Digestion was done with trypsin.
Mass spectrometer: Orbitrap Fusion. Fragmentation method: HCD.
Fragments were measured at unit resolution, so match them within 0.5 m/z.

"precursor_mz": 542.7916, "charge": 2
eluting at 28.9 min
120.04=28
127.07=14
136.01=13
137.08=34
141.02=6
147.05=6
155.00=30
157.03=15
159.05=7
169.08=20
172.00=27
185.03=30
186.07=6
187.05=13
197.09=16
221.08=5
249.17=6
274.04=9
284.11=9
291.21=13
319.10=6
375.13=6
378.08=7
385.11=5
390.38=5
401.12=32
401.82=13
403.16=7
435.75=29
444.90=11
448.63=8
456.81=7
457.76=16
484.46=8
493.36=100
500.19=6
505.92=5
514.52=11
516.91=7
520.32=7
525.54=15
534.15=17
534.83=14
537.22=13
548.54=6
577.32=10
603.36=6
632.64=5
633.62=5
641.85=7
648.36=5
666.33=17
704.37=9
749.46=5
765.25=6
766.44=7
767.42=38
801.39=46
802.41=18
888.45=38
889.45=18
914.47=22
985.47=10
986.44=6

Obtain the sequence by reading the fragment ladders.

The precursor, m/z 542.7916 with charge state 2+, has neutral mass 1083.569 Da.

Beginning at water plus a proton (19.018), read the y ions from the C-terminus:
y ion 155.00: +135.98 = a gap (residues unknown)
y ion 603.36: +448.36 = a gap (residues unknown)
y ion 704.37: +101.01 = T
y ion 801.39: +97.02 = P
y ion 888.45: +87.06 = S
y ion 985.47: +97.02 = P
Spacing between the final y ion and MH+: 99.11 = V

Series: b; read from: N-terminus; start: a proton (1.007):
b2 197.09: +196.08 = perhaps P + V (order unknown)
b3 284.11: +87.02 = S

Sequence with mass gaps: VPSPT<448.36><135.98>.

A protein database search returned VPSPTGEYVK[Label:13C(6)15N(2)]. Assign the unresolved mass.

GEYV accounts for the 448.36 gap (calc. 448.196).
K[Label:13C(6)15N(2)] accounts for the 135.98 gap (calc. 136.109).
The peptide's calculated mass is 1083.569 Da.

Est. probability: 0.99
Explained peaks: {"y1": 155.00, "y5": 603.36, "y6": 704.37, "y7": 801.39, "y7^2+": 401.12, "y8": 888.45, "y8^2+": 444.90, "y9": 985.47, "y9^2+": 493.36, "b2": 197.09, "b3": 284.11, "y1-H2O": 137.08, "a2": 169.08, "imm(Y)": 136.01, "y7 M+1": 802.41, "y8 M+1": 889.45, "y9 M+1": 986.44}